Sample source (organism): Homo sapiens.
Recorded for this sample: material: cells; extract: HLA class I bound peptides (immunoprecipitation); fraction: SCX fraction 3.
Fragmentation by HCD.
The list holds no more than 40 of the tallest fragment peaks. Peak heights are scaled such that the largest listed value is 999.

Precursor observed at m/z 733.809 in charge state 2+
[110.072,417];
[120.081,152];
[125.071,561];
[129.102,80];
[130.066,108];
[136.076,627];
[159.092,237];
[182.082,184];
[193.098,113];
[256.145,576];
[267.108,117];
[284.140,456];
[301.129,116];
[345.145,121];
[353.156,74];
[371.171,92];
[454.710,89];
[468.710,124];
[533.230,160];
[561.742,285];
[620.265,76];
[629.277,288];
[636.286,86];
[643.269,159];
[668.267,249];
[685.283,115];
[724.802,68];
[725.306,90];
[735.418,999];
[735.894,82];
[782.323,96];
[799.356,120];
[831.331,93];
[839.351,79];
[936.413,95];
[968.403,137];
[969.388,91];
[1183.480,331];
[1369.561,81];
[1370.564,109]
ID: PWSQHYHQ[Deamidated]GYY (0.99)
PTMs: deamidation on Q8
Calculated monoisotopic mass: 1465.6051 Da
Source protein: Heterogeneous nuclear ribonucleoprotein U (HNRNPU, Q00839)
Position in protein: 815-825
Protein's organism: Homo sapiens
Neutral mass: 1465.603 Da
Residues the ladder does not order: Q4-H5
Identified fragments: 110.072 (Imm-H) | 136.076 (Imm-Y) | 159.092 (Imm-W) | 182.082 (y1) | 256.145 (a2) | 267.108 (HQ[Deamidated] internal) | 284.140 (b2) | 301.129 (HY internal) | 345.145 (y2) | 353.156 (SQH internal) | 371.171 (b3) | 468.710 (b7(2+)) | 533.230 (b8(2+)) | 561.742 (b9(2+)) | 636.286 (b5) | 643.269 (b10(2+)) | 668.267 (y5) | 685.283 (y10(2+)) | 724.802 (p-18(2+)) | 725.306 (p-18(2+)+i) | 782.323 (b6-17) | 799.356 (b6) | 831.331 (y6) | 936.413 (b7) | 1183.480 (y9) | 1369.561 (y10) | 1370.564 (y10+i)